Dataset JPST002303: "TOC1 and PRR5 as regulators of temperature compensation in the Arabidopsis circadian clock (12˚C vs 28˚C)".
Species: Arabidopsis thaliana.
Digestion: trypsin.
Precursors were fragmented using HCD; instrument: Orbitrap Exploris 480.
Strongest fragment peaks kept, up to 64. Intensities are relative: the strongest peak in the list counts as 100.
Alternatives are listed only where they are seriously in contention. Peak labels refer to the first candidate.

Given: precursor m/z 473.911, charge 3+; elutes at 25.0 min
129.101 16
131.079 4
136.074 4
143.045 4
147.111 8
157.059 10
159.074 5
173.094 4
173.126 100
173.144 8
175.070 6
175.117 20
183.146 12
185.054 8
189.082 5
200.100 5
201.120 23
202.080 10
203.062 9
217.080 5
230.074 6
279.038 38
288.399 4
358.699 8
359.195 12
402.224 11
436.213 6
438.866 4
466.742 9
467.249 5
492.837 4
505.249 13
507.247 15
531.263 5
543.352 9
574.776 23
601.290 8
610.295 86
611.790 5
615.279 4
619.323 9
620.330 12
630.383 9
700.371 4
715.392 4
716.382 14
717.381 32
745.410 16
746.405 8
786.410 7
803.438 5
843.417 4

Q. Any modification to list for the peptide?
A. No, none.

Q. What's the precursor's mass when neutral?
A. It is 1418.711 Da, since (m/z − 1.00728) × 3 gives that value.

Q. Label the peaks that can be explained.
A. y1 +R = 175.117, y7 = 803.438, y7(2+) = 402.224, y8(2+) +E = 466.742, y9(2+) +E = 531.263, y10(2+) +S = 574.776, y11(2+) +A = 610.295, b2 +SL = 201.120, y7-NH3 = 786.410, y11-H2O(2+) = 601.290, a2 = 173.126, int. AS-CO = 131.079, int. AS = 159.074, int. SE = 217.080

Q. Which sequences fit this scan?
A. SLASEESASLNRR
Certainty: 0.99

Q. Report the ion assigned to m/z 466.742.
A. The peak at m/z 466.742 belongs to y8(2+), i.e. the last 8 residues (ESASLNRR), charge 2+.

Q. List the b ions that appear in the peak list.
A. b2.

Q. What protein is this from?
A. BTB/POZ domain-containing protein POB1 (POB1, Q9FPW6), residues 391 to 403; it is shared, with other genes numbering 1.